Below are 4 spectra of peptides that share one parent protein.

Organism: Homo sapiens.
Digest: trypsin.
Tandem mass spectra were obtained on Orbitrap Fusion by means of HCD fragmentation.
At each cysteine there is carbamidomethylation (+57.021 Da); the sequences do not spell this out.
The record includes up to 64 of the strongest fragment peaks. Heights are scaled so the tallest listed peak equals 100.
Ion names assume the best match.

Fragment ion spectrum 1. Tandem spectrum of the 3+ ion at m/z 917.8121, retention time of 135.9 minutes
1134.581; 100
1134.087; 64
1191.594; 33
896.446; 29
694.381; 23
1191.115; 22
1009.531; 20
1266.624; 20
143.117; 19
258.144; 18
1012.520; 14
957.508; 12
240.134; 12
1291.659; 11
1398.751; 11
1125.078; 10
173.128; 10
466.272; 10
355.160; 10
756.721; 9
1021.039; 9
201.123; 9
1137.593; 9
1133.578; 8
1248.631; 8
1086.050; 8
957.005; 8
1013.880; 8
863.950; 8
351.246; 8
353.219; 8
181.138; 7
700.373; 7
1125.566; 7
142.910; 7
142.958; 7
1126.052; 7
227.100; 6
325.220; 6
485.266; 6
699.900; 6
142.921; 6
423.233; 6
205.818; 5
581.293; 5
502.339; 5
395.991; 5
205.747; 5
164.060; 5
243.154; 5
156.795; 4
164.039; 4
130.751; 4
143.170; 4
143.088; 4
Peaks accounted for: 181.138: y1 +R(+6.02), 351.246: y3 +AV, 466.272: y4 +D, 581.293: y5 +D, 694.381: y6 +I, 896.446: y8 +SD, 1009.531: y9 +I, 1137.593: y10 +Q, 1266.624: y11 +E, 1398.751: y12 +K(+4.03), 863.950: y15 2+ +SQL, 957.005: y16 2+ +W, 1021.039: y17 2+ +Q, 1134.087: y19 2+ +PE, 1191.115: y20 2+ +N, 258.144: b3 +GIS, 485.266: b5 +LN, 1086.050: b19 2+, 1248.631: y11-H2O, 1012.520: y17-NH3 2+, 1125.078: y19-H2O 2+, 1125.566: y19-NH3 2+, 240.134: b3-H2O, 353.219: b4-H2O, 1134.581: b20-H2O 2+, 143.117: a2, 173.128: int IS-CO, 201.123: int IS, 355.160: int PEQ, 957.508: y16 2+ M+1
Peptide: GISLNPEQWSQLK(+4.03)EQISDIDDAVR(+6.02)
Estimated confidence: 99%

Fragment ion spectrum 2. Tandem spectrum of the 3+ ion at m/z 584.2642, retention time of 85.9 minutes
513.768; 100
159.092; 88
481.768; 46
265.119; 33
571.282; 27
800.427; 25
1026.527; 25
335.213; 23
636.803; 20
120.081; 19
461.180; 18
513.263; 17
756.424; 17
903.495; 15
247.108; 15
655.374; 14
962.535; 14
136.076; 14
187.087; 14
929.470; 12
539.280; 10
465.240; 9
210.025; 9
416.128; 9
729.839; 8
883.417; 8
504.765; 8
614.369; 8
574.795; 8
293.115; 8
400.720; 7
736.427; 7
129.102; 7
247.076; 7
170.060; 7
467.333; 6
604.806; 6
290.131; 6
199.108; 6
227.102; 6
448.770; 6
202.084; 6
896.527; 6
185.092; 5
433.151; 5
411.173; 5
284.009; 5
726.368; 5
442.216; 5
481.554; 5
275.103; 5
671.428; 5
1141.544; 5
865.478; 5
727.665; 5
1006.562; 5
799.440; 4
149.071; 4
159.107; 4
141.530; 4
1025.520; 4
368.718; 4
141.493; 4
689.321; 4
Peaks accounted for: 335.213: y3 +PGR(+6.02), 467.333: y4 +K(+4.03), 614.369: y5 +M(+15.99), 800.427: y7 +GE, 400.720: y7 2+, 929.470: y8 +E, 465.240: y8 2+, 1026.527: y9 +P, 513.768: y9 2+, 1141.544: y10 +D, 571.282: y10 2+, 636.803: y11 2+ +M, 729.839: y12 2+ +W, 293.115: b2 +EY, 368.718: y7-CH4SO 2+, 865.478: y8-CH4SO, 962.535: y9-CH4SO, 481.768: y9-CH4SO 2+, 504.765: y9-H2O 2+, 539.280: y10-CH4SO 2+, 604.806: y11-CH4SO 2+, 275.103: b2-H2O, 461.180: b3-H2O, 265.119: a2, 199.108: int PE-CO, 227.102: int PE, 247.076: int MD, 433.151: int WMD, 136.076: immonium Y, 159.092: immonium W
Peptide: EYWMDPEGEM(+15.99)K(+4.03)PGR(+6.02)
Estimated confidence: 99%

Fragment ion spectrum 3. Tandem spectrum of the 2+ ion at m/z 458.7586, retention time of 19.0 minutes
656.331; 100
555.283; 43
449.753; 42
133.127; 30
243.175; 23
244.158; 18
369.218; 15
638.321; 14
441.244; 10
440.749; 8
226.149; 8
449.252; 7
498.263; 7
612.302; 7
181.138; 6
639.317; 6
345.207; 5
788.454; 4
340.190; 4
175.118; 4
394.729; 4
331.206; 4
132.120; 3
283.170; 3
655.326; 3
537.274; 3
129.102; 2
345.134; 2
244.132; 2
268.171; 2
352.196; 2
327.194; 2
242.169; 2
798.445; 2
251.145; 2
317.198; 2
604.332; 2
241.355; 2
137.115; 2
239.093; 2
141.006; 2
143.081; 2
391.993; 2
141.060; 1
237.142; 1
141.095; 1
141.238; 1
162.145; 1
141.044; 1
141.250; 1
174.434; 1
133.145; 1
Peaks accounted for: 181.138: y1 +R(+6.02), 268.171: y2 +S, 369.218: y3 +T, 498.263: y4 +E, 555.283: y5 +G, 656.331: y6 +T, 788.454: y7 +K(+4.03), 394.729: y7 2+, 251.145: y2-NH3, 352.196: y3-NH3, 537.274: y5-H2O, 638.321: y6-H2O, 243.175: b2-H2O, 244.158: b2-NH3, 345.207: b3-NH3, 449.753: precursor-H2O 2+
Peptide: QK(+4.03)TGETSR(+6.02)
Estimated confidence: 99%

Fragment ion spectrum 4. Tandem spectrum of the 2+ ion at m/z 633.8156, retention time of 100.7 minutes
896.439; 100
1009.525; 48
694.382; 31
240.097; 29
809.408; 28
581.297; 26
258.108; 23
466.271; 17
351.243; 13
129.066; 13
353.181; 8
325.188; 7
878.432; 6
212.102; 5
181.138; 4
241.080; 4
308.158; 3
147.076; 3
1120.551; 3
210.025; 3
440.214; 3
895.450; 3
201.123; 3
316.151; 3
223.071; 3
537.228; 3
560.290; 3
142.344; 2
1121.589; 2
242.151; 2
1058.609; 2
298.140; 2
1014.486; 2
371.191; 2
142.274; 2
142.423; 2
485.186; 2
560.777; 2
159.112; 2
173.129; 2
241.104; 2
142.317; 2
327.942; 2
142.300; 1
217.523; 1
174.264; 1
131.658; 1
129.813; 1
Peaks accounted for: 181.138: y1 +R(+6.02), 351.243: y3 +AV, 466.271: y4 +D, 581.297: y5 +D, 694.382: y6 +I, 809.408: y7 +D, 896.439: y8 +S, 1009.525: y9 +I, 258.108: b2 +EQ, 371.191: b3 +I, 878.432: y8-H2O, 1120.551: y10-NH3, 560.290: y10-H2O 2+, 560.777: y10-NH3 2+, 240.097: b2-H2O, 241.080: b2-NH3, 353.181: b3-H2O, 440.214: b4-H2O, 173.129: int IS-CO, 201.123: int IS, 242.151: int QI, 298.140: int ISD-H2O, 316.151: int ISD, 241.104: b2-H2O M+1
Peptide: EQISDIDDAVR(+6.02)
Estimated confidence: 99%

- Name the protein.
  Activated RNA polymerase II transcriptional coactivator p15 (SUB1, P53999).

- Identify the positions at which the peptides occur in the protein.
  QKTGETSR (40-47), EYWMDPEGEMKPGR (87-100), GISLNPEQWSQLKEQISDIDDAVR (102-125), EQISDIDDAVR (115-125).

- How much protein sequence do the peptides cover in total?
  Of the 127 residues in the protein, the peptides cover 46, or 36%.